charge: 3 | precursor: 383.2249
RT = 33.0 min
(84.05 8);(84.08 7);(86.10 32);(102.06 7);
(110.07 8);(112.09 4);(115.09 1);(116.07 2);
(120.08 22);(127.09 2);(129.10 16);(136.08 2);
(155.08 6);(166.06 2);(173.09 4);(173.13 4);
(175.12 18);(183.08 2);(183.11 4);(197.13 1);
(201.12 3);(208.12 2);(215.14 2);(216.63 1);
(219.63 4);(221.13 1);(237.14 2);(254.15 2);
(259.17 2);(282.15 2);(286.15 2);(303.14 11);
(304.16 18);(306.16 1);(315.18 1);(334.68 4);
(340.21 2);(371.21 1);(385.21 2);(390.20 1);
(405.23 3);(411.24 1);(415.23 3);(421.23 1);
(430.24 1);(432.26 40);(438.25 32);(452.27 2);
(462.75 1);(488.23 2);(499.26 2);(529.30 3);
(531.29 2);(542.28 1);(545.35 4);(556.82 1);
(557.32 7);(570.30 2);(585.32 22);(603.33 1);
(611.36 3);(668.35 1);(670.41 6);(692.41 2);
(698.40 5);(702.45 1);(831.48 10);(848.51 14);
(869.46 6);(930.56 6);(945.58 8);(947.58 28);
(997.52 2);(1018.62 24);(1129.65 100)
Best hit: EAVRFIKER
Confidence: near certain, 99%
Competing matches: none found
Mods: none | Theoretical neutral mass: 1146.6509 Da | Backbone bonds with an ion: 8 of 8 | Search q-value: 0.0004 | Protein's organism: Homo sapiens
Assigned peaks:
84.05	E-H2O immonium
84.08	K-NH3 immonium
86.10	L/I immonium
102.06	a1
112.09	R-NH3 immonium
120.08	F immonium
173.09	a2
175.12	y1
183.08	b2-H2O
208.12	y3-NH3^2
216.63	y3^2
219.63	b4-H2O^2
282.15	b3-H2O
286.15	y2-H2O
304.16	y2
340.21	y8^3
415.23	y3-NH3
432.26	y3
438.25	b4-H2O
545.35	y4
585.32	b5-H2O
603.33	b5
692.41	y5
698.40	b6-H2O
831.48	y6-NH3
848.51	y6
930.56	y7-NH3
947.58	y7
1018.62	y8

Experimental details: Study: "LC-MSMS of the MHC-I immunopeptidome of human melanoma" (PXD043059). The sample derives from Homo sapiens. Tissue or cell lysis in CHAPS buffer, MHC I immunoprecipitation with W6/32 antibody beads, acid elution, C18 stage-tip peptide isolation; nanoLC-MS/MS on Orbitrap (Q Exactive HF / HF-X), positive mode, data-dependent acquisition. Sample conditions: extract: MHC class I immunoprecipitated peptides. Was there a digestion step? No, the peptides were measured without protease treatment.